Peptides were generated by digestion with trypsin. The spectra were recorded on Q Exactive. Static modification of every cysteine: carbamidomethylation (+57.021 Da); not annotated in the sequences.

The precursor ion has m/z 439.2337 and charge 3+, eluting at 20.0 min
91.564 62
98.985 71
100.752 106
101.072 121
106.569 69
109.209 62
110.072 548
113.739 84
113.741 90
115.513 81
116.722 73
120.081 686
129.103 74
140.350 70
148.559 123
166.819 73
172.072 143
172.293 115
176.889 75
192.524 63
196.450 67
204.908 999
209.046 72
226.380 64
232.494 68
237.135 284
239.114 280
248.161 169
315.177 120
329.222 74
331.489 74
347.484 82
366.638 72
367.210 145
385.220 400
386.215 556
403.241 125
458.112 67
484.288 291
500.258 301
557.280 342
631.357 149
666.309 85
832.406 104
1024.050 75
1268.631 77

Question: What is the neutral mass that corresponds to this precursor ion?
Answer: Applying (m/z − 1.00728) × 3 yields 1314.679 Da.

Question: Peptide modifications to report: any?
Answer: None.

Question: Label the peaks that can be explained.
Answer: 248.16: y2 +TK; 385.22: y3 +H; 484.29: y4 +V; 631.36: y5 +F; 315.18: b3 +RGT; 386.22: b4 +A; 500.26: b5 +N; 557.28: b6 +G; 832.41: b8 +QF; 129.10: y1-H2O; 367.21: y3-H2O; 172.07: int NG; 237.14: int VH; 239.11: int HT; 101.07: imm(Q); 110.07: imm(H); 120.08: imm(F)

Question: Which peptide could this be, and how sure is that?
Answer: RGTANGQFVHTK
Chance of being right: 99%